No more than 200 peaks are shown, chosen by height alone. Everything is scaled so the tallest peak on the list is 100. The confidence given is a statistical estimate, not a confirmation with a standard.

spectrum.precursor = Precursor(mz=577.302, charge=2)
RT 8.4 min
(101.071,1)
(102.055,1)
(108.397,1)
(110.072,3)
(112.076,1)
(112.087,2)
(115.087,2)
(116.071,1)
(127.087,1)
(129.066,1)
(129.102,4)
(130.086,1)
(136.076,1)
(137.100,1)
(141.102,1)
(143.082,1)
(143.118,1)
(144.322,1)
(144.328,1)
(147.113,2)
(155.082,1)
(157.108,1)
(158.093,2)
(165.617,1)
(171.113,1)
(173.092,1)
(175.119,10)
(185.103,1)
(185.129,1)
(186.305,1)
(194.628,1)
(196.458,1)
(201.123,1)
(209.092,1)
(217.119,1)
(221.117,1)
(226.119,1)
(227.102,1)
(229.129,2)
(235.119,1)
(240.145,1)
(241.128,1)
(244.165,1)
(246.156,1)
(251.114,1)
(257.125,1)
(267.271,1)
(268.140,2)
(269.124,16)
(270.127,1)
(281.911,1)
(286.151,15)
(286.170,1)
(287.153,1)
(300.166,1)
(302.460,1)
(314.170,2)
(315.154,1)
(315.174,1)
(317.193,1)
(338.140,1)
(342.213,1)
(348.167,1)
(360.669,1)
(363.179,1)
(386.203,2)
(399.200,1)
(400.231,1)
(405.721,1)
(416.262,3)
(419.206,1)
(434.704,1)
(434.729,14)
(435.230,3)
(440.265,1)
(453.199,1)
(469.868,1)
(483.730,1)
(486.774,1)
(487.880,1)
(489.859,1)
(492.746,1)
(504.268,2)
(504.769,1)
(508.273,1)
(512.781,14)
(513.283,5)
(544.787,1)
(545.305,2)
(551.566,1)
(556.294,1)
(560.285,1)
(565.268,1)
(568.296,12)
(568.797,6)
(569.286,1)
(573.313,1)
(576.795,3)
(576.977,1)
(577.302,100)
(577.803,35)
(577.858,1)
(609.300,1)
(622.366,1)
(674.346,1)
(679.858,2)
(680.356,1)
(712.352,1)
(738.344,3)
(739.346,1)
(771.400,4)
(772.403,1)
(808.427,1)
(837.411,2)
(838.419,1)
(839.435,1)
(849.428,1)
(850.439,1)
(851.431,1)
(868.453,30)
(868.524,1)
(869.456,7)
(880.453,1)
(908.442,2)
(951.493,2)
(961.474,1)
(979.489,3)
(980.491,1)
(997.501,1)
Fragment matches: y1 = 175.119 | y2 = 246.156 | y3 = 317.193 | y4 = 416.262 | y5 = 545.305 | y6 = 674.346 | y7 = 771.400 | y7^2 = 386.203 | y8 = 868.453 | y8^2 = 434.729 | y9^2 = 512.781 | b2 = 286.151 | b5 = 609.300 | b6 = 738.344 | b7 = 837.411 | b7^2 = 419.206 | b8 = 908.442 | b9 = 979.489 | y1-H2O = 157.108 | y1-NH3 = 158.093 | y2-NH3 = 229.129 | y3-NH3 = 300.166 | y8-H2O = 850.439 | y8-NH3 = 851.431 | y9-NH3^2 = 504.268 | b2-H2O = 268.140 | b2-NH3 = 269.124 | b6-H2O^2 = 360.669 | b9-H2O = 961.474 | a1 = 102.055 | a8 = 880.453 | a9 = 951.493 | parent-H2O^2 = 568.296 | parent^2 = 577.302 | AA-CO internal = 115.087 | AA internal = 143.082 | VA-CO internal = 143.118 | VA internal = 171.113 | PE-H2O internal = 209.092 | PE internal = 227.102 | PPEE internal = 453.199 | immonium R-NH3 = 112.087 | b2-NH3 M+1 = 270.127 | b2 M+1 = 287.153 | y8^2 M+1 = 435.230 | y9-NH3^2 M+1 = 504.769 | y9^2 M+1 = 513.283 | parent-H2O^2 M+1 = 568.797 | parent^2 M+1 = 577.803 | b6 M+1 = 739.346 | y7 M+1 = 772.403 | b7 M+1 = 838.419 | y8 M+1 = 869.456 | b9 M+1 = 980.491
Candidates:
#1 ERPPEEVAAR, confident, 99%
Modified residues: none
Chemical formula: C48H80N16O17
Theoretical neutral mass: 1152.5887 Da
Backbone bonds with an ion: 9 of 9
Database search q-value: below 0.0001
Source protein: MICOS complex subunit MIC60 (IMMT, Q16891)
Position in protein: 196-205

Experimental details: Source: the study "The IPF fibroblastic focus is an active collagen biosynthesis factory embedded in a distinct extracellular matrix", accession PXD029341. Species sampled: Homo sapiens. The sample: material: lung tissue, laser capture microdissected; clinical group: non-fibrotic control. enzyme=trypsin. Mass spectrometer Q Exactive HF, fragmentation HCD.